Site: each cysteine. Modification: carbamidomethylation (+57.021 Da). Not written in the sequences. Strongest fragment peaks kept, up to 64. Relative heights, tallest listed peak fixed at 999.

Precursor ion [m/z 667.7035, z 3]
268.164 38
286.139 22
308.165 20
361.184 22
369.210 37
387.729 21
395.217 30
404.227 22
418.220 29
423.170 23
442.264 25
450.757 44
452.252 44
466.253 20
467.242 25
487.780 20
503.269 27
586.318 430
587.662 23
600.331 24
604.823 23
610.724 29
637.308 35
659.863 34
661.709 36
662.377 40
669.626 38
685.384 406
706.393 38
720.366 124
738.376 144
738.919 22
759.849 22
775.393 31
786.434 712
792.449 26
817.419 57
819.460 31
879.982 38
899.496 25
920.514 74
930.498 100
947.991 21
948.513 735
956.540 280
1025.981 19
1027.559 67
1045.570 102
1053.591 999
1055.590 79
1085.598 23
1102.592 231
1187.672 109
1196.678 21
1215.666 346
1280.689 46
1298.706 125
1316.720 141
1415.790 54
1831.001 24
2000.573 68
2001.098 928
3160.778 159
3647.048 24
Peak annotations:
586.318  y6
685.384  y7
786.434  y8
956.540  y10
1053.591  y11
879.982  y17^2
738.376  b6
418.220  b7^2
948.513  b8
1045.570  b9
1102.592  b10
1215.666  b11
1316.720  b12
1415.790  b13
792.449  y15-NH3^2
720.366  b6-H2O
817.419  b7-H2O
930.498  b8-H2O
1027.559  b9-H2O
1298.706  b12-H2O
920.514  a8
1187.672  a11
661.709  precursor-H2O^3
2001.098  precursor
268.164  internal LPG
286.139  internal GDI
369.210  internal PGIT
What it could be: {"EIGTHK(+72.02)PLPGITVGDIGPK": 0.90}
Mods: lactylation on K6
Calculated monoisotopic mass: 2000.0942 Da
Precursor mass error: -2.8 ppm
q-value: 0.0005
Neutral mass: 2000.089 Da
Order not fixed by the main ion series: E1-I2, G3-K6, G14-K19

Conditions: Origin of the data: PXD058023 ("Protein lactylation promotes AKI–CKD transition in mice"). Origin (species): Mus musculus. Proteins were cut into peptides with trypsin. The mass spectrometer used for acquisition was timsTOF Pro. The peak lists were processed by MaxQuant, which moves fragments of known charge to their 1+ m/z.